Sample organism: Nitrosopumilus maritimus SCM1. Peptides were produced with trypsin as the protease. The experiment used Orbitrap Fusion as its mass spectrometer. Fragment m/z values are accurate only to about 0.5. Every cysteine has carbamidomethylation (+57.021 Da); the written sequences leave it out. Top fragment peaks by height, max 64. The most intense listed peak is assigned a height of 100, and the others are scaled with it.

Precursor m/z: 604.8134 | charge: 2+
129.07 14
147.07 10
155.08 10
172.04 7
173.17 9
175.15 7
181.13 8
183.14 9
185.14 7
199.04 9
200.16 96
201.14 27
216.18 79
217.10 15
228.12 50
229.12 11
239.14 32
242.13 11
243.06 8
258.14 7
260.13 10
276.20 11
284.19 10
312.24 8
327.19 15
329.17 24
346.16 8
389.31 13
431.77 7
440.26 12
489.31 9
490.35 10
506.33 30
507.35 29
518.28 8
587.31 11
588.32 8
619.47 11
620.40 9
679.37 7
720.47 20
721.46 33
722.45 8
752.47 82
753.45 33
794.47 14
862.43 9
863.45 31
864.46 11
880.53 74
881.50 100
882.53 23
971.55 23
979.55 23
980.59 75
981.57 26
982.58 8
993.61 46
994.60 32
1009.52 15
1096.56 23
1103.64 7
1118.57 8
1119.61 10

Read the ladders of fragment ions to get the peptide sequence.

Precursor m/z 604.8134, charge 2+, neutral mass 1207.612 Da.

From the C-terminus, the y series, with water plus one proton (19.018) as its origin:
y1 147.07: +128.05 = K/Q
y2 276.20: +129.13 = E
y3 389.31: +113.11 = L/I
y4 518.28: +128.97 = E
y6 752.47: +234.19 = a gap that may be A + Y, or F + S, or H + P, or M(+15.99) + S (this step gives no order)
y7 880.53: +128.06 = K/Q
y8 993.61: +113.08 = L/I
Remainder from the last y ion to MH+: 215.01 = a gap that may be K/Q + S, or N + T (this step gives no order)

b ions read from the N-terminal end; the starting point is a proton (1.007):
b2 216.18: +215.17 = a gap that may be K/Q + S, or N + T (this step gives no order)
b3 329.17: +112.99 = L/I

Combined: [gap 215.17]L(K/Q)[gap 234.19]ELE(K/Q). These steps give only the mass of each gap. Read L as L or I.

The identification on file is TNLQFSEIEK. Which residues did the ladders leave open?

- TN: calculated 215.091, observed 215.17
- FS: calculated 234.100, observed 234.19
Total: 1207.608 Da calculated, 1207.612 Da from the precursor.

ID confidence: 0.99
Annotation: {"147.07": "y_1", "216.18": "b_2", "258.14": "y_2-18", "276.20": "y_2", "312.24": "b_3-17", "329.17": "b_3", "389.31": "y_3", "431.77": "y_7-18^2", "440.26": "b_4-17", "518.28": "y_4", "587.31": "b_5-17", "752.47": "y_6", "753.45": "y_6 M+1", "863.45": "y_7-17", "864.46": "y_7-17 M+1", "880.53": "y_7", "993.61": "y_8", "994.60": "y_8 M+1"}